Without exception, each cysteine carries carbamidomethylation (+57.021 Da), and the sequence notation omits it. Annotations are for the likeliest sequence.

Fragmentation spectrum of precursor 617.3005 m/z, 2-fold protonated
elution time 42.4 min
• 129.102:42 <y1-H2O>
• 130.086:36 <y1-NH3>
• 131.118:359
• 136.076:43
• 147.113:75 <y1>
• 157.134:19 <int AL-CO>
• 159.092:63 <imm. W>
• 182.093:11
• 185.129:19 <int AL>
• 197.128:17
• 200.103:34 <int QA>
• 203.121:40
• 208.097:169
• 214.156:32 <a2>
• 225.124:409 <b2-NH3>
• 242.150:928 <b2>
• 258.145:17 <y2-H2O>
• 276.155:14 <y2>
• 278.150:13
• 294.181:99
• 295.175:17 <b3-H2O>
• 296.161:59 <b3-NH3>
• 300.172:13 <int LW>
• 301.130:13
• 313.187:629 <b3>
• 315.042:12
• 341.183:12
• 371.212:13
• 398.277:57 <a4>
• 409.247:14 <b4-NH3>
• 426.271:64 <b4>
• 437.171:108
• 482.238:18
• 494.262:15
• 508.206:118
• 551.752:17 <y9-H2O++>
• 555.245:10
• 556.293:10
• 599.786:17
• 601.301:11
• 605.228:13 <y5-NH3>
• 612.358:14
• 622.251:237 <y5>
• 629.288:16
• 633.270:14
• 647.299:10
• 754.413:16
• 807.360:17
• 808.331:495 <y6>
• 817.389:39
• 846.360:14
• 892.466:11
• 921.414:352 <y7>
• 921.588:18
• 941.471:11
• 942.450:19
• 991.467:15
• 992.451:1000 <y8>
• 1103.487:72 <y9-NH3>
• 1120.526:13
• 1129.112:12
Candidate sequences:
1. LQALWN(deam)ACEK 0.99
PTMs: deamidation on N6
Formula: C54H84N14O17S
Monoisotopic mass: 1232.5860 Da
Intensity explained: 78%
Cleavages seen: 6 of 9
Neutral mass: 1232.586 Da
Order not fixed by the main ion series: L1-Q2, N6-C8

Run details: Sample: Homo sapiens. Peptides were generated by digestion with trypsin. Dissociation method: HCD.